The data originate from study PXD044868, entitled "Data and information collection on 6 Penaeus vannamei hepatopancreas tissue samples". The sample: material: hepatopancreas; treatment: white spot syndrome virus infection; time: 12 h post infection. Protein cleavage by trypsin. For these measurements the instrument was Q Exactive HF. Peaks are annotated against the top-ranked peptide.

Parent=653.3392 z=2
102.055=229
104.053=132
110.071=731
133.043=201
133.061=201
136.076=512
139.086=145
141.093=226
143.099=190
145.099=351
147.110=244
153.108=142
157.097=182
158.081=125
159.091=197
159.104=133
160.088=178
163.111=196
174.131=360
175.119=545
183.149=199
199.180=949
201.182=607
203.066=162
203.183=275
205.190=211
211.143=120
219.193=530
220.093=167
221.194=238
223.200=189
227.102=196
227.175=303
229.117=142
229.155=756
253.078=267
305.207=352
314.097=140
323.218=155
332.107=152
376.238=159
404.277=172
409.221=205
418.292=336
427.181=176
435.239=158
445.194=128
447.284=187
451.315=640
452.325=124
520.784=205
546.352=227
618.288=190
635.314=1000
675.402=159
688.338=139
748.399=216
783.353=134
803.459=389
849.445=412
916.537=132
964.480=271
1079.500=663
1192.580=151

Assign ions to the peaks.
  102.055 Imm-E
  175.119 y1
  199.180 a2
  227.175 b2
  314.097 int(DDT-H2O)
  332.107 int(DDT)
  409.221 y3
  445.194 int(LDDT)
  618.288 y5-NH3
  635.314 y5
  748.399 y6
  849.445 y7
  964.480 y8
  1079.500 y9
  1192.580 y10

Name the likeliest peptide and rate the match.
1. ILDDTLPEFSR 99%